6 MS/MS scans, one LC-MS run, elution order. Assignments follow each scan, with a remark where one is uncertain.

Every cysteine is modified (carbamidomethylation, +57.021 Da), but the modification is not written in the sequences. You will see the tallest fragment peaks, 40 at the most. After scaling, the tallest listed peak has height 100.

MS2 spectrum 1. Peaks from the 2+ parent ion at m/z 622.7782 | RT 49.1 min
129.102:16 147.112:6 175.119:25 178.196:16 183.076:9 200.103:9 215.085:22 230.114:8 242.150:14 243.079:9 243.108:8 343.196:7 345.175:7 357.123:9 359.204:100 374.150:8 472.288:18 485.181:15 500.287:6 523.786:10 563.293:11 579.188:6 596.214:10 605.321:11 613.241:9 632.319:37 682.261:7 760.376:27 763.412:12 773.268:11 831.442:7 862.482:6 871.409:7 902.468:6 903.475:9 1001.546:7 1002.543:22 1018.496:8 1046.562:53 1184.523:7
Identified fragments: {"y(1)+ +R": 175.119, "y(3)+ +PS": 359.204, "y(4)+ +I": 472.288, "y(5)+ +C": 632.319, "y(6)+ +Q": 760.376, "y(7)+ +Q[Ammonia-loss]": 871.409, "b(3)+ +CVN": 374.150, "b(4)+ +Q[Ammonia-loss]": 485.181, "b(5)+ +Q": 613.241, "b(6)+ +C": 773.268, "b(3)-NH3+": 357.123, "b(5)-NH3+": 596.214}
Proposed sequence: CVNQ[Ammonia-loss]QCIPSR, 65% / CVN[Ammonia-loss]QQCIPSR, 10%

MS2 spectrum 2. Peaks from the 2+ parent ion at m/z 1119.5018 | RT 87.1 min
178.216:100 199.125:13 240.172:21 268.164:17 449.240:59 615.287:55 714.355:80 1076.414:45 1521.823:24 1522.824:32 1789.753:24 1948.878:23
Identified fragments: {"y(4)+": 449.240, "b(5)+": 615.287, "b(6)+ +V": 714.355, "b(16)+": 1789.753, "internal PGI": 268.164}
Proposed sequence: YNSHLVPEDGTLTCSDPGIY, 60%

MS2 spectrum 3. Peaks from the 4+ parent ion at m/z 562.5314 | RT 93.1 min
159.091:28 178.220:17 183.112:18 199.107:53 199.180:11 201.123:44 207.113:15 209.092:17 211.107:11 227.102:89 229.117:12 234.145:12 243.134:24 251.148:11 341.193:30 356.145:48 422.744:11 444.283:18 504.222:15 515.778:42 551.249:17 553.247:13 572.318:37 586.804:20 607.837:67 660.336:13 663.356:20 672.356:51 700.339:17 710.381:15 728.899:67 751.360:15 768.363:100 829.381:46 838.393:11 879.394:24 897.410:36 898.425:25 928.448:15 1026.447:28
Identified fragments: {"y(2)+ +SK": 234.145, "y(4)+ +PL": 444.283, "y(6)+ +HE": 710.381, "y(10)++": 586.804, "y(11)++ +F": 660.336, "b(2)+ +EP": 227.102, "b(5)+ +S[Dehydrated]AH": 504.222, "b(7)+ +PV": 700.339, "b(8)+ +E": 829.381, "b(9)+ +V": 928.448, "b(2)-H2O+": 209.092, "a(2)+": 199.107}
Proposed sequence: EPS[Dehydrated]AHPVEVFSFDLHEPLSK, 25% / EPSAHPVE[Dehydrated]VFSFDLHEPLSK, 10%

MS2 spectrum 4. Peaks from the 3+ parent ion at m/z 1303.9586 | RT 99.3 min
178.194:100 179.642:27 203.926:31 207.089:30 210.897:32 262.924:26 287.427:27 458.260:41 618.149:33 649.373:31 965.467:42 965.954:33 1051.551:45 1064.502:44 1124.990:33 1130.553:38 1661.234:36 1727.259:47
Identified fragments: {"y(10)+": 1130.553, "y(17)++": 965.467, "y(19)++ +PT": 1064.502, "b(4)+": 458.260, "b(10)+": 1051.551}
Proposed sequence: KLESPPPSTNPFLEDEPTPEMEELATEKGDLDQPK selected as M+1, 60%

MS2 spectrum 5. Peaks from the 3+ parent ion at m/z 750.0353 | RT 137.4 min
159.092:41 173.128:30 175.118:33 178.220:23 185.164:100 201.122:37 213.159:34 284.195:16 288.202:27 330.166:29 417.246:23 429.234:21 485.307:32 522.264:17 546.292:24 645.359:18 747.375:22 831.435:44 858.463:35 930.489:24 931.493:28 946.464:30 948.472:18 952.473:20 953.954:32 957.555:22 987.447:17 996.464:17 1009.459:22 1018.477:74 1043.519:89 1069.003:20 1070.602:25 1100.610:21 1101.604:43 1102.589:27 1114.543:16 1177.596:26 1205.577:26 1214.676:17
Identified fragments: {"y(1)+ +R": 175.118, "y(2)+ +L": 288.202, "y(3)+ +E": 417.246, "y(4)+ +E": 546.292, "y(5)+ +V": 645.359, "y(6)+ +W": 831.435, "y(7)+ +D": 946.464, "y(8)+ +P": 1043.519, "y(8)++": 522.264, "y(9)+ +A": 1114.543, "y(17)++": 1018.477, "b(2)+ +LV": 213.159, "b(9)+": 948.472, "b(11)+ +WA": 1205.577, "y(17)-H2O++": 1009.459, "a(2)+": 185.164, "a(11)+": 1177.596, "immonium W": 159.092}
Proposed sequence: LVEGLQGQTWAPDWVEELR with a sodium ion in place of a proton (+21.982 Da); the site is not settled, 90%

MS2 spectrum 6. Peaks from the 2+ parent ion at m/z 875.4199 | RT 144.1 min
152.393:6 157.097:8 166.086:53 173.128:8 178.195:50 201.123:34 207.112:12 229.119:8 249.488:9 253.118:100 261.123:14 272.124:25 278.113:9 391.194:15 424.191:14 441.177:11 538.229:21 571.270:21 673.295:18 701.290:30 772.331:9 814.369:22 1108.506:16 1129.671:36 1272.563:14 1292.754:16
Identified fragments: {"y(1)+ +F": 166.086, "y(2)+ +S": 253.118, "b(2)+ +GV": 157.097, "b(3)+ +D": 272.124, "b(6)+ +LDA": 571.270, "internal NYI": 391.194, "internal YYN": 441.177, "internal PYYN": 538.229, "internal PYYNY": 701.290}
Proposed sequence: GVDLDAPYYNYIISF, 90%

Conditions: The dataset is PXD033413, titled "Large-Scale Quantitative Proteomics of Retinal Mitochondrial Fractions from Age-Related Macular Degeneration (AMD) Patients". The analysed material came from Homo sapiens. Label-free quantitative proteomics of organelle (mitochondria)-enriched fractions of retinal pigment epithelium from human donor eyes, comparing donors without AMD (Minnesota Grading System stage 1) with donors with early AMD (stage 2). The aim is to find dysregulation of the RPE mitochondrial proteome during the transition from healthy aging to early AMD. The protein sample was treated with trypsin for digestion. Spectra from Orbitrap Fusion Lumos.